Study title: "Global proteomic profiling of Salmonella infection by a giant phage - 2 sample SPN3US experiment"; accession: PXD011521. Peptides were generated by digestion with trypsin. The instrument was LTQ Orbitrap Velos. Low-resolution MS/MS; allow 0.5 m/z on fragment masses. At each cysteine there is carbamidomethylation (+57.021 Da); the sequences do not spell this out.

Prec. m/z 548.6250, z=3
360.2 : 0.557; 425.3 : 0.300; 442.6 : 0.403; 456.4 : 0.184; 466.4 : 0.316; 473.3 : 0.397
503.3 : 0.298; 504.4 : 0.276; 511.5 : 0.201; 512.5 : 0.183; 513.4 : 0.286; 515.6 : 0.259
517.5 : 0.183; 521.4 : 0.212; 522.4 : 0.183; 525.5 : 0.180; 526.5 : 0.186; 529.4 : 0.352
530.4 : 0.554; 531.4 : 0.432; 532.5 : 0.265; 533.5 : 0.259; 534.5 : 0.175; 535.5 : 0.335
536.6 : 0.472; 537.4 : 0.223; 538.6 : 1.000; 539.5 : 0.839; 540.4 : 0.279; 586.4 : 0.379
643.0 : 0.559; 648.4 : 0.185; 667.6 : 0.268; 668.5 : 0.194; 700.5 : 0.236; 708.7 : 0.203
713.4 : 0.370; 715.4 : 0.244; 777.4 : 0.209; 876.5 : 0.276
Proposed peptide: VQLTATVSENQLGQR 0.99
Modified residues: none
Calculated mass: 1642.8638 Da
Error: -6.5 ppm
Matched intensity: 25%
Cleavages seen: 4 of 14
Precursor neutral mass: 1642.853 Da
Explained peaks:
- 643.0: b12 2+
- 360.2: y3
- 473.3: y4
- 586.4: b11 2+
- 713.4: b7
- 466.4: y8 2+
- 513.4: b5 or b10-H2O 2+
- 715.4: y6
- 456.4: b9-H2O 2+ or y4-NH3